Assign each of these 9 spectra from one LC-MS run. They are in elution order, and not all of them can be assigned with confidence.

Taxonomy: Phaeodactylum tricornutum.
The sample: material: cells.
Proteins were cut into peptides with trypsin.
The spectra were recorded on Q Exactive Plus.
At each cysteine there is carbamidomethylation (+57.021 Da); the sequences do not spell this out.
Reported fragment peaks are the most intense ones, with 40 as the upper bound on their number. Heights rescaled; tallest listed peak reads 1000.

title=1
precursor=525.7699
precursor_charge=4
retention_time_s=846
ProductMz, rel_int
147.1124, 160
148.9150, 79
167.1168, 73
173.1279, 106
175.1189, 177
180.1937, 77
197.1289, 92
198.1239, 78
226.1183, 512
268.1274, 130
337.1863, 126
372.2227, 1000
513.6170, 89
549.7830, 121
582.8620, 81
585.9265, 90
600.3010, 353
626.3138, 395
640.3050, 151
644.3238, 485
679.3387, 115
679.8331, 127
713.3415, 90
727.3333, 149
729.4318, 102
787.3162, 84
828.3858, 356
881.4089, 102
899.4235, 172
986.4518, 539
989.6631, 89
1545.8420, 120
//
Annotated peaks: 147.1124 is y1, 198.1239 is int PQ-CO, 226.1183 is int PQ, 372.2227 is y3, 549.7830 is y10++, 600.3010 is y11++, 626.3138 is b6-H2O, 644.3238 is b6, 679.3387 is y13++, 713.3415 is y6
Proposed sequence: KTEPSTVSATSAARPEDPQK (prob. 90%)
Elemental formula: C87H146N26O34; Precursor mass error: +0.5 ppm; Bond coverage: 7 of 19; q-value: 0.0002; Stretches of unproven order: K1-T6, S8-A9, S11-R14, P15-D17, P18-Q19

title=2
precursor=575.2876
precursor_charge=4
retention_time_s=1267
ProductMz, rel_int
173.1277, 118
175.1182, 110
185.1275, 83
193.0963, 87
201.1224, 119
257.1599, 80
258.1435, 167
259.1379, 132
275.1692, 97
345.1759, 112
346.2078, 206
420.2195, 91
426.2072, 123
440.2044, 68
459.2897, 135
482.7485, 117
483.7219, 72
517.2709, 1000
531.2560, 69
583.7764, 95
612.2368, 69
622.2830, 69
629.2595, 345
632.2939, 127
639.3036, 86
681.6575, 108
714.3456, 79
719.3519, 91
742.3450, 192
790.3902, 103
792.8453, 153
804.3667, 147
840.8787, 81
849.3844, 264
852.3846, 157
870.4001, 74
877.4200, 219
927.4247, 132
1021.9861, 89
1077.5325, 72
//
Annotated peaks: 257.1599 is y2-H2O, 258.1435 is y2-NH3, 275.1692 is y2, 346.2078 is y3, 459.2897 is y4, 681.6575 is y19+++, 719.3519 is y20+++, 790.3902 is y7, 877.4200 is y8, 1021.9861 is y19++, 1077.5325 is y10
Proposed sequence: AALSDGQRPTHSSLSSEDIAQK (prob. 90%)
Elemental formula: C94H156N30O37; Precursor mass error: -1.5 ppm; Bond coverage: 8 of 21; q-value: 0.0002; Stretches of unproven order: S4-S12, S13-L14, S16-D18, Q21-K22

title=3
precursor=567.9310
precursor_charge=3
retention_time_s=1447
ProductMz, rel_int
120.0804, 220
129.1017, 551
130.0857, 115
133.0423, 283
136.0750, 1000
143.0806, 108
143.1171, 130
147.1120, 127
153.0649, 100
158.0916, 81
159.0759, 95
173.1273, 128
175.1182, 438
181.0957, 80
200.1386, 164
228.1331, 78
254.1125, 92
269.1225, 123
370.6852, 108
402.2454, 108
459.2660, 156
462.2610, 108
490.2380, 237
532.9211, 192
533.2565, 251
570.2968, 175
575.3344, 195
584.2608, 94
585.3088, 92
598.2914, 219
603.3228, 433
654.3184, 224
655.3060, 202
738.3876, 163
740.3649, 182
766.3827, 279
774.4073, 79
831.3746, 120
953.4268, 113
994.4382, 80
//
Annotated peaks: 129.1017 is y1-H2O, 130.0857 is y1-NH3, 136.0750 is immonium Y, 143.0806 is b2, 147.1120 is y1, 953.4268 is y7
Proposed sequence: AALSDAGYDENEYRK (prob. 60%) or anything else (prob. 40%)

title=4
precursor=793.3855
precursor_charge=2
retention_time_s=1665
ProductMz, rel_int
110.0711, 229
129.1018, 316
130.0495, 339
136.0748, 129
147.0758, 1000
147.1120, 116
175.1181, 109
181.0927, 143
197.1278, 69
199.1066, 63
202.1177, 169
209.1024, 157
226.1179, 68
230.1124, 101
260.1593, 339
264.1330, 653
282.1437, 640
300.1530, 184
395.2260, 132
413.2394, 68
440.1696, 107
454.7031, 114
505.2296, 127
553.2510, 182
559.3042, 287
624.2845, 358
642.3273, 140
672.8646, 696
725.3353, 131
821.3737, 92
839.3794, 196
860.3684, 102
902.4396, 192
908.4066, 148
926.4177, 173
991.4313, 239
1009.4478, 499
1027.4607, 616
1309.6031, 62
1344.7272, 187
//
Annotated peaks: 110.0711 is immonium H, 130.0495 is y1-NH3, 147.0758 is y1, 199.1066 is int TP, 209.1024 is b2, 260.1593 is y2, 282.1437 is int TPT-H2O, 300.1530 is int TPT, 413.2394 is int PTTI, 440.1696 is b4, 454.7031 is b9-H2O++, 505.2296 is b10-H2O++, 553.2510 is b5, 559.3042 is y5, 624.2845 is b6, 725.3353 is b7, 821.3737 is b8-H2O, 839.3794 is b8, 908.4066 is b9-H2O, 926.4177 is b9, 1009.4478 is b10-H2O, 1027.4607 is b10
Proposed sequence: HAACLATNSTPTTIQ (prob. 99%)
Elemental formula: C65H108N20O24S; Precursor mass error: -0.1 ppm; Bond coverage: 10 of 14; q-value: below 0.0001; Stretches of unproven order: H1-A2, A3-C4, P11-T13

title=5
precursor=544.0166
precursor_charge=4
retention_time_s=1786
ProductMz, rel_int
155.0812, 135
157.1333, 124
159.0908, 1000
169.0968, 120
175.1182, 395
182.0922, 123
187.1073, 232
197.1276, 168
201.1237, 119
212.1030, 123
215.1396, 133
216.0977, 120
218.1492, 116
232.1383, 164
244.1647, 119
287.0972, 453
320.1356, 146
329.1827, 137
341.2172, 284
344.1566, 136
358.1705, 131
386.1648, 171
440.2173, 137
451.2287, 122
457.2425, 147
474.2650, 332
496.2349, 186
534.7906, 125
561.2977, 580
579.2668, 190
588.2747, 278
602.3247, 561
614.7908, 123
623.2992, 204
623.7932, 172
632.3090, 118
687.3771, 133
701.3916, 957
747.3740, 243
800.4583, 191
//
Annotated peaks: 159.0908 is immonium W, 182.0922 is b2-H2O, 201.1237 is y2-NH3, 216.0977 is int SQ, 218.1492 is y2, 320.1356 is b3-NH3, 329.1827 is y3-NH3, 344.1566 is int SQQ, 457.2425 is y4-NH3, 474.2650 is y4, 496.2349 is b9-NH3++, 561.2977 is y5, 588.2747 is b11-NH3++, 623.2992 is b12-H2O++, 623.7932 is b12-NH3++, 632.3090 is b12++, 747.3740 is y6
Proposed sequence: QAHAESIRDPSAYWSQQAK (prob. 90%)
Elemental formula: C94H141N29O31; Precursor mass error: +1.1 ppm; Bond coverage: 5 of 18; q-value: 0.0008; Stretches of unproven order: Q1-A12, A18-K19

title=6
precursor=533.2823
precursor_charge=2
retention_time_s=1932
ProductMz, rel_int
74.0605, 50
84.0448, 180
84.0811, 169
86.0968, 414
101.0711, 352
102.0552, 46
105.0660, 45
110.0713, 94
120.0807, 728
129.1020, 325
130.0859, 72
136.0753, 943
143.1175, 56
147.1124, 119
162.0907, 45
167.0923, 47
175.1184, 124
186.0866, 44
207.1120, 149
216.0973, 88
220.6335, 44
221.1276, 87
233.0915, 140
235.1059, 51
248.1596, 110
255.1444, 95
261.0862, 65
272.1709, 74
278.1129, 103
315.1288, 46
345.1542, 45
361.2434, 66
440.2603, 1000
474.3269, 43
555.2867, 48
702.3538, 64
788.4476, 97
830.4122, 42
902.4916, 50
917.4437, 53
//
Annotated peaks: 74.0605 is immonium T, 84.0448 is immonium E-H2O, 84.0811 is immonium K-NH3, 86.0968 is immonium L/I, 102.0552 is immonium E, 129.1020 is y1-H2O, 130.0859 is y1-NH3, 136.0753 is immonium Y, 147.1124 is y1, 248.1596 is y2, 261.0862 is b2-NH3, 278.1129 is b2, 315.1288 is int ANE, 361.2434 is y3, 474.3269 is y4, 788.4476 is y7, 902.4916 is y8
Proposed sequence: YNANELLTK (prob. 99%)
Elemental formula: C47H76N12O16; Precursor mass error: -0.2 ppm; Bond coverage: 6 of 8; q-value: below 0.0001; Stretches of unproven order: A3-E5

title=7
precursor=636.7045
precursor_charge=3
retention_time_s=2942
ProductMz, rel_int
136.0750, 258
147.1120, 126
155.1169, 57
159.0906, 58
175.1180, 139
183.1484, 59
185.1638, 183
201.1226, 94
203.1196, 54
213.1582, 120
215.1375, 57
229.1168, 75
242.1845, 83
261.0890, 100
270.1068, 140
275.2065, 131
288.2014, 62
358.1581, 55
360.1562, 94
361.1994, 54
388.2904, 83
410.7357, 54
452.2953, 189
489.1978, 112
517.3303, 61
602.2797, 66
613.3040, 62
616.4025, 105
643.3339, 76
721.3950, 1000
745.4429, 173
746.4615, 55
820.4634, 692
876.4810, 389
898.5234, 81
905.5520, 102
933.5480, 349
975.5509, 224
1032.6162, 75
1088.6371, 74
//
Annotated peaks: 147.1120 is y1, 185.1638 is int VL-CO, 201.1226 is int EV-CO, 213.1582 is int VL, 229.1168 is int EV, 242.1845 is int IK, 261.0890 is int ME, 270.1068 is int PGD, 275.2065 is y2, 358.1581 is int EVE, 360.1562 is int VME, 361.1994 is b7++, 388.2904 is y3, 410.7357 is b8++, 452.2953 is b4, 489.1978 is int MEVE, 517.3303 is y4, 616.4025 is y5, 721.3950 is b7, 745.4429 is y6, 820.4634 is b8, 876.4810 is y7, 905.5520 is a9, 933.5480 is b9, 975.5509 is y8, 1032.6162 is b10, 1088.6371 is y9
Proposed sequence: RPVVPGDVLVMEVEIKK (prob. 99%)
Elemental formula: C86H150N22O24S; Precursor mass error: +0.1 ppm; Bond coverage: 11 of 16; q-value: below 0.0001; Stretches of unproven order: R1-V4, P5-D7

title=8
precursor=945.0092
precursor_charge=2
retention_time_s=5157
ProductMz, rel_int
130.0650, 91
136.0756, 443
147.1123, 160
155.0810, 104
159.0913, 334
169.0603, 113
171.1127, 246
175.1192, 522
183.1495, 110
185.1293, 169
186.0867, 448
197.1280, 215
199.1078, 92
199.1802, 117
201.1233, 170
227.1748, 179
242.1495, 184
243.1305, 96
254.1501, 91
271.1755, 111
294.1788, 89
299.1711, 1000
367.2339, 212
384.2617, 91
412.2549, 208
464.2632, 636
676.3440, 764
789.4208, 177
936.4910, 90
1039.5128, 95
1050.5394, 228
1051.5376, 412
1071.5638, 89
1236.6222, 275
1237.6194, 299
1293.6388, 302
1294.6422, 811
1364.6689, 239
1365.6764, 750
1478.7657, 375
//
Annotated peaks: 159.0913 is immonium W, 171.1127 is b2, 175.1192 is y1, 185.1293 is int LA, 186.0867 is int GQ, 199.1802 is int LL-CO, 227.1748 is int LL, 242.1495 is int QL, 271.1755 is a3, 299.1711 is b3, 384.2617 is a4, 412.2549 is b4, 464.2632 is y4, 676.3440 is y6, 789.4208 is y7, 936.4910 is y8, 1050.5394 is y9, 1236.6222 is y10, 1237.6194 is y10 isotope, 1293.6388 is y11, 1364.6689 is y12
Proposed sequence: IGQLLAGWNFIPDFAAR (prob. 99%)
Elemental formula: C90H133N23O22; Precursor mass error: +2.3 ppm; Bond coverage: 12 of 16; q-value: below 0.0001; Stretches of unproven order: I1-G2, P12-D13, F14-A16

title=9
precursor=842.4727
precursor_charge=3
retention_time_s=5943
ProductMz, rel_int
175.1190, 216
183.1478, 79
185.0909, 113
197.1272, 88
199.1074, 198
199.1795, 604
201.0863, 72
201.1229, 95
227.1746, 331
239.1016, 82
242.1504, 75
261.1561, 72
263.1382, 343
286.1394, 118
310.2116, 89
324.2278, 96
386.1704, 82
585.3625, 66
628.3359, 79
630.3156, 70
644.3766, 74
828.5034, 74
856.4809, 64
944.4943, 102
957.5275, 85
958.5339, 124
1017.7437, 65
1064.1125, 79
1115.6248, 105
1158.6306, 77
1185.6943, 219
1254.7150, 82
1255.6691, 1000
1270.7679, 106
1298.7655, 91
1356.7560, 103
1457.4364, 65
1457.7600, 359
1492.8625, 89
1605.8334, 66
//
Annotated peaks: 175.1190 is y1, 201.0863 is b2, 644.3766 is y5, 828.5034 is y7, 957.5275 is y8, 1064.1125 is y19++, 1492.8625 is y13
Proposed sequence: EAPTPDLPVLHTALLEAIEQVLR (prob. 90%)
Elemental formula: C114H189N29O35; Precursor mass error: +2.4 ppm; Bond coverage: 7 of 22; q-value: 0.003; Stretches of unproven order: E1-A2, P3-T4, P5-L10, H11-L15, A17-I18, E19-L22